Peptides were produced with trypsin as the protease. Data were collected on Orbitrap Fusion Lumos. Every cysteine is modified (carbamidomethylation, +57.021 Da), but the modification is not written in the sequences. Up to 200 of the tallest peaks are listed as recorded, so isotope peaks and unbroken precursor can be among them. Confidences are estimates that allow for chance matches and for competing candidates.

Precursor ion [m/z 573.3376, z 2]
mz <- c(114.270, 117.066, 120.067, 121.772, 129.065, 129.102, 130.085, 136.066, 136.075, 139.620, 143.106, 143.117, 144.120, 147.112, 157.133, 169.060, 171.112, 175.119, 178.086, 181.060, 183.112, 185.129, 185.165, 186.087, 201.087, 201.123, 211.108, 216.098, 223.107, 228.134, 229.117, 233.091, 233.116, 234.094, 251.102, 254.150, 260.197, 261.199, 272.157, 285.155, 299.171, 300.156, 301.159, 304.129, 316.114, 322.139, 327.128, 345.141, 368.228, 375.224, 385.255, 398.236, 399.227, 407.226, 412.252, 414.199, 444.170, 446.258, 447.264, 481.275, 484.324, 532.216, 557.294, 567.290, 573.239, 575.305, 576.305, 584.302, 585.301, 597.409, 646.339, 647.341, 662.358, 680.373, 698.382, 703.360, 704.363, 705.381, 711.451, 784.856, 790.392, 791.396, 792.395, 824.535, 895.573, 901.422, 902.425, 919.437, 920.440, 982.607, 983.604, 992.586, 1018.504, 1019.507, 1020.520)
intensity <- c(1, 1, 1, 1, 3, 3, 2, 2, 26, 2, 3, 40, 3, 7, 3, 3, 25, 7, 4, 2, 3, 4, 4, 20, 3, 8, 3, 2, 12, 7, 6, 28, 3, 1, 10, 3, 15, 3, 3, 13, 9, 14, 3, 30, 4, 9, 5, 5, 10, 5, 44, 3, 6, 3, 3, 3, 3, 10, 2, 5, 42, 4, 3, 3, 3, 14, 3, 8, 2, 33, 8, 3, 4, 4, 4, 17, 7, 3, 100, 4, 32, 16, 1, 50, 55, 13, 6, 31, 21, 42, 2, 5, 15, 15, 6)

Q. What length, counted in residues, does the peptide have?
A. The peptide is 10 residues long.

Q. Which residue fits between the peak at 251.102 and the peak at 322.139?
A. The peaks are 71.037 apart, matching alanine (A) with residue mass 71.037.

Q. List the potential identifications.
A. YSALNLVPIR (0.99)

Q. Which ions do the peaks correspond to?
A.
175.119: y1
385.255: y3
484.324: y4
597.409: y5
711.451: y6
824.535: y7
895.573: y8
982.607: y9
251.102: b2
322.139: b3
368.228: y3-NH3
233.091: b2-H2O
304.129: b3-H2O
223.107: a2
157.133: internal AL-CO
185.129: internal AL
228.134: internal LN
299.171: internal ALN
412.252: internal ALNL
136.075: immonium Y
234.094: b2-H2O M+1
983.604: y9 M+1

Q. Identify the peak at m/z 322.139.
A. m/z 322.139 is identified as b3, representing the first 3 residues (YSA), charge 1+.

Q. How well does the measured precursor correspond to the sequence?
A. Theoretical m/z = 573.3375, thus error = +0.2 ppm.

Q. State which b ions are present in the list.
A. b2 and b3.

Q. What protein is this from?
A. Luciferase-like domain-containing protein (QU38_08815, A0AA40JMQ0), residues 5 to 14 (not unique: other genes encoding it, 14).